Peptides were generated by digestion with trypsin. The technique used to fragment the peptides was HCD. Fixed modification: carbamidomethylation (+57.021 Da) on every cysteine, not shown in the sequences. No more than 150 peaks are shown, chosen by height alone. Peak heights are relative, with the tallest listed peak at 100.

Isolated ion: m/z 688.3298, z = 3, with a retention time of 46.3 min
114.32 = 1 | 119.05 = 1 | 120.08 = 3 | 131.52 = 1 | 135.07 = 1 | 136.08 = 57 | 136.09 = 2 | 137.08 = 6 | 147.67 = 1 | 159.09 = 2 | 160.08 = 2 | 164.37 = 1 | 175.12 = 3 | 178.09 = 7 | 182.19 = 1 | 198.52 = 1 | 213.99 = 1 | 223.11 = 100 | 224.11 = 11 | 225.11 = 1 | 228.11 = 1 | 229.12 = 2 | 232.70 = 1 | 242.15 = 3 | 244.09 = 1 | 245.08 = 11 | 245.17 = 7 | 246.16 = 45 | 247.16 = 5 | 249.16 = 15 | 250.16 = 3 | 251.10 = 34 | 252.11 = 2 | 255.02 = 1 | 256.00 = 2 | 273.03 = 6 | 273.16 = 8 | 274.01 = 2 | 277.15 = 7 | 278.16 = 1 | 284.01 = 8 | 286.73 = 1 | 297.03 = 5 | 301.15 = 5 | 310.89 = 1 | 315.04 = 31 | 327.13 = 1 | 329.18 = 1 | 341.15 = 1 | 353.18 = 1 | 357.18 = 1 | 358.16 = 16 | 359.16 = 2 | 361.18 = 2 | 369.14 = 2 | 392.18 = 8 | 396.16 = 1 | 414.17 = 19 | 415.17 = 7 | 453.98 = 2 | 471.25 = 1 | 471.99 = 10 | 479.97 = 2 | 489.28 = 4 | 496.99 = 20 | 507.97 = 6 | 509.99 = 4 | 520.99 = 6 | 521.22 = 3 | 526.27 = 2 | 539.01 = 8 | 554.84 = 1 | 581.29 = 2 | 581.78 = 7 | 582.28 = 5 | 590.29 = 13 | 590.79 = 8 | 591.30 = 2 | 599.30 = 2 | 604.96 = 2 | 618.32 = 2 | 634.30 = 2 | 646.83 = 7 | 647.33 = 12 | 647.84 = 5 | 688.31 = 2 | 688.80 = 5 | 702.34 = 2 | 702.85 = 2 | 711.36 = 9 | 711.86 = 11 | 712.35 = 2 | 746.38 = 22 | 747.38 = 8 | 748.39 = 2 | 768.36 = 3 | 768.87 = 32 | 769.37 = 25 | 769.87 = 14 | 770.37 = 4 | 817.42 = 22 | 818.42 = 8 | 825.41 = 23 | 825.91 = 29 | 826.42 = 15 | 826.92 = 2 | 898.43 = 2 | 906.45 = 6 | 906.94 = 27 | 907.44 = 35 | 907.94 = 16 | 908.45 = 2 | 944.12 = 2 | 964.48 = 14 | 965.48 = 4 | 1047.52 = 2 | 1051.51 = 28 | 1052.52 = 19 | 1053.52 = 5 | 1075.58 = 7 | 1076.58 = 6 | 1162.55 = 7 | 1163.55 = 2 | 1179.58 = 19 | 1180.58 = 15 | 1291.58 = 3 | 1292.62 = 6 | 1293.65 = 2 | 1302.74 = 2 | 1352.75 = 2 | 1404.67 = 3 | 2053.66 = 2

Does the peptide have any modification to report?
Yep: deamidation on N5.

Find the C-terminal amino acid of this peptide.
It is arginine (R).

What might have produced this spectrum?
- SYYLN[Deamidated]EIQSFAGAEKDAR, 99%

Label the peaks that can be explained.
imm. F at 120.08; imm. Y at 136.08; imm. Y 13C at 137.08; y1+ at 175.12; a2+ at 223.11; a2+ 13C at 224.11; a2+ 13C2 at 225.11; internal LN[Deamidated] at 229.12; internal IQ at 242.15; internal N[Deamidated]E at 245.08; y2+ at 246.16; y2+ 13C at 247.16; internal YL-CO at 249.16; internal YL-CO 13C at 250.16; b2+ at 251.10; b2+ 13C at 252.11; internal YL at 277.15; internal YL 13C at 278.16; internal YY at 327.13; internal IQS at 329.18; internal LN[Deamidated]E at 358.16; internal LN[Deamidated]E 13C at 359.16; y3+ at 361.18; internal YLN[Deamidated] at 392.18; b3-H2O+ at 396.16; b3+ at 414.17; b3+ 13C at 415.17; internal LN[Deamidated]EI at 471.25; y4+ at 489.28; internal YLN[Deamidated]E at 521.22; y10++ at 526.27; y11-H2O++ at 581.29; y11-NH3++ at 581.78; y11-NH3++ 13C at 582.28; y11++ at 590.29; y11++ 13C at 590.79; y11++ 13C2 at 591.30; y5+ at 618.32; y12++ at 646.83; y13++ at 711.36; y13++ 13C at 711.86; y7+ at 746.38; y7+ 13C at 747.38; y7+ 13C2 at 748.39; y14++ at 768.87; y14++ 13C at 769.37; y14++ 13C2 at 769.87; y14++ 13C3 at 770.37; y8+ at 817.42; y8+ 13C at 818.42; y15++ at 825.41; y15++ 13C at 825.91; y15++ 13C2 at 826.42; y15++ 13C3 at 826.92; y16-NH3++ at 898.43; y16++ at 906.94; y16++ 13C at 907.44; y16++ 13C2 at 907.94; y16++ 13C3 at 908.45; y9+ at 964.48; y10+ at 1051.51; y10+ 13C at 1052.52; y10+ 13C2 at 1053.52; y11-NH3+ at 1162.55; y11-NH3+ 13C at 1163.55; y11+ at 1179.58; y11+ 13C at 1180.58; y13-NH3+ at 1404.67

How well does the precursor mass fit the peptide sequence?
Calculated m/z 688.3287 implies an error of +1.6 ppm.

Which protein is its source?
Speriolin-like protein (SPATC1L, Q9H0A9), residues 177 to 194.